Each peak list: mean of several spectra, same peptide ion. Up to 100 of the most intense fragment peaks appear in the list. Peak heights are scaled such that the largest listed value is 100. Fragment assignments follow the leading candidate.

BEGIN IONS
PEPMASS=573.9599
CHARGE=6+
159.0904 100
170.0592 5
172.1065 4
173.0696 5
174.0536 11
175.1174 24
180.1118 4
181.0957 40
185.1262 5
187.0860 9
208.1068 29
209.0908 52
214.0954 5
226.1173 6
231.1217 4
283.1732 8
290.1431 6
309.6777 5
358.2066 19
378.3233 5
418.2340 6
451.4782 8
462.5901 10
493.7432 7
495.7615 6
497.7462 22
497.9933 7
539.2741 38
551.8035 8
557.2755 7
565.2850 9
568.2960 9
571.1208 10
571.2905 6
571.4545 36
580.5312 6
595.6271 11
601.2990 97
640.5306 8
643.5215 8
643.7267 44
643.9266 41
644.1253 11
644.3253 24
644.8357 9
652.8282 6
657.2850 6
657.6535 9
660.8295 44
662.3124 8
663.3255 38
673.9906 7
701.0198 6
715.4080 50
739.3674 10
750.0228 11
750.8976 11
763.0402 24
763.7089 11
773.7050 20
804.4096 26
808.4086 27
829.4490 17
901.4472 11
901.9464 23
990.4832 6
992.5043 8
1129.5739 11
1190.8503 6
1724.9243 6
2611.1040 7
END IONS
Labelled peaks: 159.0904 imm. W | 175.1174 y1 | 185.1262 AL internal | 208.1068 b2-H2O | 209.0908 b2-NH3 | 226.1173 b2 | 290.1431 y2 | 309.6777 y5++ | 358.2066 y6++ | 418.2340 y3 | 462.5901 y11+++ | 539.2741 y13+++ | 565.2850 y9++ | 568.2960 b10-NH3++ | 571.1208 prec-NH3^6 | 571.2905 prec-NH3^6 isotope | 601.2990 y14+++ | 660.8295 b12-H2O++ | 663.3255 y15+++ | 701.0198 y16+++ | 715.4080 y6 | 739.3674 y17+++ | 750.8976 y12++ | 763.0402 y18+++ | 808.4086 y13++ | 829.4490 y7 | 901.4472 y14++ | 901.9464 y14++ isotope | 992.5043 y8 | 1129.5739 y9
Proposed peptide: QPPGK[Oxidation]ALEW[Oxidation]LADIWWDDKKHYNPSLKDR
How sure: about even
Next best: QPPGK[Oxidation]ALEWLADIW[Oxidation]WDDKKHYNPSLKDR, about even; QPP[Oxidation]GK[Oxidation]ALEWLADIWWDDKKHYNPSLKDR, less likely

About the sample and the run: Method used for fragmentation: HCD.